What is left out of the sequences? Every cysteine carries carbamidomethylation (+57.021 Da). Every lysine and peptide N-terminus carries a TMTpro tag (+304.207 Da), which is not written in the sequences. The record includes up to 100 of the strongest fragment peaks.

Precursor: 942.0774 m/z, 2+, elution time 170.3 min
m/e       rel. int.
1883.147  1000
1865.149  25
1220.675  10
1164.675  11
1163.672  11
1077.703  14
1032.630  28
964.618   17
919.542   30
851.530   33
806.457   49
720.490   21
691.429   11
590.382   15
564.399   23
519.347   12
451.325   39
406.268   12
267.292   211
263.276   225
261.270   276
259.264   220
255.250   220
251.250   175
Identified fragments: prec (1883.147), b5 (806.457), y1 (451.325), y5 (851.530), b6 (919.542), b7 (1032.630), y2 (564.399), y4 (720.490), y6 (964.618), b3 (590.382), y7 (1077.703), b1 (406.268), b2 (519.347), b8 iso1 (1164.675), b4 (691.429), b8 (1163.672), b9 (1220.675)
ID: TLATDILMGVLK (confidence 90%)
Calculated mass: 1882.1459 Da
Bond coverage: 11 of 11
Observed mass: 1882.140 Da

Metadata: Organism(s): Cricetulus griseus. Conditions of this sample: run type: fraction series; strain: CHO-K1 GS; material: cells; extract: tryptic peptides, high pH reversed-phase fraction; fraction: fraction 4. Proteins were proteolysed with trypsin. The mass spectrometer was timsTOF Pro.